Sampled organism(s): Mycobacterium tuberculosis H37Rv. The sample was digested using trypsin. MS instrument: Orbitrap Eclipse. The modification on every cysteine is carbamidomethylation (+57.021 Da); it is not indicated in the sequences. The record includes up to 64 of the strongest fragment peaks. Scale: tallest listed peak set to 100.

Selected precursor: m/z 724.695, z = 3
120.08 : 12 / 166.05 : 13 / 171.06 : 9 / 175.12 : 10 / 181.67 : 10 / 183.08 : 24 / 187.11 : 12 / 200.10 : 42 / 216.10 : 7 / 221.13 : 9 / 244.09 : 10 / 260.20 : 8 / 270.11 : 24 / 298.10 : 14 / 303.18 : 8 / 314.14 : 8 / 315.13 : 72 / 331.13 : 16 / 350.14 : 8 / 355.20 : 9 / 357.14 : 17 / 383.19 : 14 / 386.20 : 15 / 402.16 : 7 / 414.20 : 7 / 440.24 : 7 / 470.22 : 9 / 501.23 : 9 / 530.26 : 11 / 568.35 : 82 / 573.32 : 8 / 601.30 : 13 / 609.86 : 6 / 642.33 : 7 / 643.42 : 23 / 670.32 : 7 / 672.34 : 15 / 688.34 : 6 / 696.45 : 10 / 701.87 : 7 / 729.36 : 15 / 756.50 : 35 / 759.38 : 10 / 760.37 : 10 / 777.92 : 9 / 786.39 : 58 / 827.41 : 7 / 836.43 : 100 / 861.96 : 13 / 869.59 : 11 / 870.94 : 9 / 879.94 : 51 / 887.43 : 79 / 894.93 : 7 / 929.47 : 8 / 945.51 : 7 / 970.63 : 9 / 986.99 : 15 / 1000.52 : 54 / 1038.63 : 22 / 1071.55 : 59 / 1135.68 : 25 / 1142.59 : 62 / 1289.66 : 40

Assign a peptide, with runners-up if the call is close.
AQDVSPGDLFAALTGSTTHGAR
Est. probability: 0.99
Other possibilities: none close

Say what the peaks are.
y1 = 175.12, y3 = 303.18, y4 = 440.24, y6 = 642.33, y7 = 729.36, y8 = 786.39, y9 = 887.43, y10 = 1000.52, y11 = 1071.55, y12 = 1142.59, y13 = 1289.66, y14++ = 701.87, y17++ = 836.43, y18++ = 879.94, y19++ = 929.47, y20++ = 986.99, b2 = 200.10, b3 = 315.13, b4 = 414.20, b5 = 501.23, y17-H2O++ = 827.41, y18-H2O++ = 870.94, b2-NH3 = 183.08, b3-NH3 = 298.10, a4 = 386.20, internal VS = 187.11, internal QD-CO = 216.10, internal QD = 244.09, internal PGD = 270.11, internal SPGD = 357.14, internal PGDL = 383.19, internal PGDLF = 530.26, F immonium = 120.08

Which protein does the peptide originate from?
UDP-N-acetylmuramoyl-L-alanyl-D-glutamate--2,6-diaminopimelate ligase (murE, P9WJL3), residues 69 to 90.

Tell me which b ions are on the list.
b2, b3, b4 and b5.